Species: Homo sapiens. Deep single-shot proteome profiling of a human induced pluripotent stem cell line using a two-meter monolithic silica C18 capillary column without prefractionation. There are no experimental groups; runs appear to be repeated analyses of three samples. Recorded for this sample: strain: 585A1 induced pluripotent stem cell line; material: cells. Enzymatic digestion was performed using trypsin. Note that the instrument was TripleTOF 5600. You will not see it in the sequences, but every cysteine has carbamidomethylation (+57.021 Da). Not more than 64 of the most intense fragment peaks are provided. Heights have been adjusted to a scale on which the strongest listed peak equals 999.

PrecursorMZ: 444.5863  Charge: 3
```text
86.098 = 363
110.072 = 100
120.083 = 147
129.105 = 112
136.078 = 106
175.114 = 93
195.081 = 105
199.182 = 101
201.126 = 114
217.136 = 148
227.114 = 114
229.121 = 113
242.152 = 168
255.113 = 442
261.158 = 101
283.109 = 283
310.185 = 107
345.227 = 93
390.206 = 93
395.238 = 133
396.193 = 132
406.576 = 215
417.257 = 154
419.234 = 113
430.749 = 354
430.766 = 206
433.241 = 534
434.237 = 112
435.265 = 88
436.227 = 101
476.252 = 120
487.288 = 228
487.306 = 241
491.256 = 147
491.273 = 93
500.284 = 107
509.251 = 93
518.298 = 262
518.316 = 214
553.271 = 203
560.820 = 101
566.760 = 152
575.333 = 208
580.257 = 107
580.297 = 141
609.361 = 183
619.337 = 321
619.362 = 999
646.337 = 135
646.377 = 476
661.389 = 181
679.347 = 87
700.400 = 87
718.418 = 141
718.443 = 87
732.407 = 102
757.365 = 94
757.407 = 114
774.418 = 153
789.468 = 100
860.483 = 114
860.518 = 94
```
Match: NPFLAAVTTNRK
Assignment confidence: 99%
Alternative assignments: nothing close
Formula: C59H98N18O17; Monoisotopic mass: 1330.7357 Da; Error: +1.0 ppm; Intensity explained: 33%; Backbone bonds with an ion: 9 of 11; Observed mass: 1330.737 Da
Identified fragments: 417.257: y3, 518.298: y4, 619.362: y5, 310.185: y5 2+, 718.418: y6, 789.468: y7, 395.238: y7 2+, 860.483: y8, 430.749: y8 2+, 487.288: y9 2+, 560.820: y10 2+, 609.361: y11 2+, 500.284: y4-H2O, 700.400: y6-H2O, 86.098: immonium L/I, 120.083: immonium F